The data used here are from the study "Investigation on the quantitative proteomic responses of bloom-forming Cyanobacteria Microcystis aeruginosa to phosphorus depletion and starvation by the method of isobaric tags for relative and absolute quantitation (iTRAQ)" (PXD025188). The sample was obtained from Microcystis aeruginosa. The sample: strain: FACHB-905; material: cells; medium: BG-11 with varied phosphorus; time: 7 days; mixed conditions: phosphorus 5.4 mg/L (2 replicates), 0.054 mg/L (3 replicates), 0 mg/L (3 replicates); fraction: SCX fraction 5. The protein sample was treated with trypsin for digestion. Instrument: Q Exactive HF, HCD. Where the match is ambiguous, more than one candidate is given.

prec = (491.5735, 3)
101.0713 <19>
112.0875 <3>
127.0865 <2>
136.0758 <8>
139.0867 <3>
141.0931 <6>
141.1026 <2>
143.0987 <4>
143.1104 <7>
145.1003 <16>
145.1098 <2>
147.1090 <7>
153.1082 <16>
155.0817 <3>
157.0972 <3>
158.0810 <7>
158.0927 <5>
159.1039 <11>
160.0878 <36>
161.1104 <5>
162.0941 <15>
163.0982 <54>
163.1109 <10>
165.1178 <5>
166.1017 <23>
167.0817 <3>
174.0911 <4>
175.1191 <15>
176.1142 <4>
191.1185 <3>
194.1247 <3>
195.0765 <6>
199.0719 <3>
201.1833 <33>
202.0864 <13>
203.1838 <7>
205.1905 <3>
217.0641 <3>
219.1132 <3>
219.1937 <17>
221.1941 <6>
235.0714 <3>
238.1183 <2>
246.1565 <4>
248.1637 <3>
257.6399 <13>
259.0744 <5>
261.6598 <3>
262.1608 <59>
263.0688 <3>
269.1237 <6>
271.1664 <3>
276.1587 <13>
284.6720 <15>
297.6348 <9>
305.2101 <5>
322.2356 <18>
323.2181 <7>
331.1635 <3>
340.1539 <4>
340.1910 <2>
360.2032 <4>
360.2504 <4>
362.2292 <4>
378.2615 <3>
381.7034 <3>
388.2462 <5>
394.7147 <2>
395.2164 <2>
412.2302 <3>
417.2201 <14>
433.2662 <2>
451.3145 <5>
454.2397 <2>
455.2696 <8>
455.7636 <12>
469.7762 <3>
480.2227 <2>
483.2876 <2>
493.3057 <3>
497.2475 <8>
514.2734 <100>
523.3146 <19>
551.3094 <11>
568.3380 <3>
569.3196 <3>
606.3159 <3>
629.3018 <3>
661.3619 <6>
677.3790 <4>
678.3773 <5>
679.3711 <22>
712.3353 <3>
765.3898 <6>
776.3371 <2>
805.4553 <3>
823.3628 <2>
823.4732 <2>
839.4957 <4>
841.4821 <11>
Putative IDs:
#1 (itraq8)-TYQM(ox)DPGNAR	0.99
Mods: an iTRAQ 8-plex tag on the N-terminus and oxidation on M4
Chemical formula: C54[13C]7H97N18[15N]O21S
Calculated monoisotopic mass: 1471.7032 Da
Order not fixed by the main ion series: T1-Y2
Ion assignments: 175.12 -> y1, 246.16 -> y2, 360.20 -> y3, 417.22 -> y4, 514.27 -> y5, 257.64 -> y5^2, 629.30 -> y6, 776.34 -> y7, 569.32 -> b2, 158.09 -> y1-17, 497.25 -> y5-17, 712.34 -> y7-64, 551.31 -> b2-18, 679.37 -> b3-18, 378.26 -> a1, 269.12 -> int(PGN), 101.07 -> imm. Q, 112.09 -> imm. R-17, 136.08 -> imm. Y